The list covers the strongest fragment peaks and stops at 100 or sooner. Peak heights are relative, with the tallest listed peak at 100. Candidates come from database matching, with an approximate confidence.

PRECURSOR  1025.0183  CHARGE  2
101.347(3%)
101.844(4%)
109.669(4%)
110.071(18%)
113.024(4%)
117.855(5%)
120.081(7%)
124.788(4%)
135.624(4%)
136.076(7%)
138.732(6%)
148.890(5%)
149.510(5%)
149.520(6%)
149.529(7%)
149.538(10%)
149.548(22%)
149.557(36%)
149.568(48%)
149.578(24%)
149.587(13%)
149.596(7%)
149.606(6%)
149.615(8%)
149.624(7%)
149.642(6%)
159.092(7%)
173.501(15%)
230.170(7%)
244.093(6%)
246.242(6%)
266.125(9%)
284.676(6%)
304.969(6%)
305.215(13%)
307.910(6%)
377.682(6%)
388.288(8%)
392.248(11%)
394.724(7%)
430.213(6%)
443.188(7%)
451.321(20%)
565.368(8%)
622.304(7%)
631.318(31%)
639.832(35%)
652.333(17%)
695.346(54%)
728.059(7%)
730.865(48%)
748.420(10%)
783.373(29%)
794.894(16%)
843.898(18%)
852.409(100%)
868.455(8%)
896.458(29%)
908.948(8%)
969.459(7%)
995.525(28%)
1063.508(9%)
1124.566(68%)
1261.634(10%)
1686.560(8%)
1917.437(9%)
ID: [TMTpro]-SMEMLVEHQAQDILT
Certainty: confident, 99%
Mods: a TMTpro tag on the N-terminus | Elemental formula: C81[13C]7H146N20[15N]2O29S2 | Calculated mass: 2048.0243 Da | Precursor mass error: -1.1 ppm | Intensity explained: 53% | Cleavages seen: 12 of 14 | From protein: 26S proteasome non-ATPase regulatory subunit 13 (Psmd13, Q9WVJ2) | Location: 362-376 | Stretches of unproven order: M2-E3, L14-T15
Peak identities: 110.071 (imm. H), 244.093 (internal QD), 266.125 (internal HQ), 305.215 (whole tag), 392.248 (b1), 443.188 (internal QAQD), 631.318 (b8(2+)), 652.333 (b3), 695.346 (b9(2+)), 730.865 (b10(2+)), 783.373 (b4), 794.894 (b11(2+)), 843.898 (b12-NH3(2+)), 852.409 (b12(2+)), 896.458 (b5), 908.948 (b13(2+)), 995.525 (b6), 1124.566 (b7), 1261.634 (b8)

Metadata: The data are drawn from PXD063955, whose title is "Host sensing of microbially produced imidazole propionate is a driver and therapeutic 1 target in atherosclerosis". This one is from Mus musculus. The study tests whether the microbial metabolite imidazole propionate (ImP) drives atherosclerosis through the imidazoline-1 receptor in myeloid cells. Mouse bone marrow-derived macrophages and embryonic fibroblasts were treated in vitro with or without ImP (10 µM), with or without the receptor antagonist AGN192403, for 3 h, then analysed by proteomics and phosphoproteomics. Enzyme used for proteolysis: trypsin. Instrument: Orbitrap Fusion, HCD.